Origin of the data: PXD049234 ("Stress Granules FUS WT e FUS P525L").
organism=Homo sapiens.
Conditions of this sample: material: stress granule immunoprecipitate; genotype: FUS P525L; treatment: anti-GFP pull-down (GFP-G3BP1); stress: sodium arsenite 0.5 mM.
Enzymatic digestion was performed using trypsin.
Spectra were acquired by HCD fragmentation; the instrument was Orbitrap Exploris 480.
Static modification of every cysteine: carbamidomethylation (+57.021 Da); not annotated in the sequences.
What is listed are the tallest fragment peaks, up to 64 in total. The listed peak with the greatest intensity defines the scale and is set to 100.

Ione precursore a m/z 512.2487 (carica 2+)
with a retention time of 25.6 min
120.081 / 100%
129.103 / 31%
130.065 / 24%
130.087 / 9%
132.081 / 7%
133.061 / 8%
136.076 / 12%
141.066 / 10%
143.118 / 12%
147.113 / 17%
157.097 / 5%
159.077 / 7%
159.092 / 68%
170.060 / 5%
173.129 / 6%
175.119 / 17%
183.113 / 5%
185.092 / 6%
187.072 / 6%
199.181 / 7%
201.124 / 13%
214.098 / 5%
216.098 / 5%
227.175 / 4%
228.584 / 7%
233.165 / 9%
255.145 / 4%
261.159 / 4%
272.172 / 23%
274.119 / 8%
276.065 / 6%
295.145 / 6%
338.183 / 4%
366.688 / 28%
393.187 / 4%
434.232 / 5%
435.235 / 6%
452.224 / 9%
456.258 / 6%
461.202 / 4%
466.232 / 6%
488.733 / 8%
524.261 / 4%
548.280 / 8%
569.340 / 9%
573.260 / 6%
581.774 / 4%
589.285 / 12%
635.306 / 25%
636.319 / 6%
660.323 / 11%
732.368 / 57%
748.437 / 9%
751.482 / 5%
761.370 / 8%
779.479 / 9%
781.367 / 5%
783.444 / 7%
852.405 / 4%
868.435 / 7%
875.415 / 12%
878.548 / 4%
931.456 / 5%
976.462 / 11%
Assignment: GSFPSFEPR [high]
Monoisotopic mass: 1022.4821 Da; Precursor mass error: +0.7 ppm; Explained intensity: 33%; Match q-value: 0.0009; Organism: Homo sapiens
Peak labels: y1 +R = 175.119, y2 +P = 272.172, y4 +FE = 548.280, y6 +PS = 732.368, y6²⁺ = 366.688, y2-NH3 = 255.145, b3-H2O = 274.119, int PSFE = 461.202, immonium F = 120.081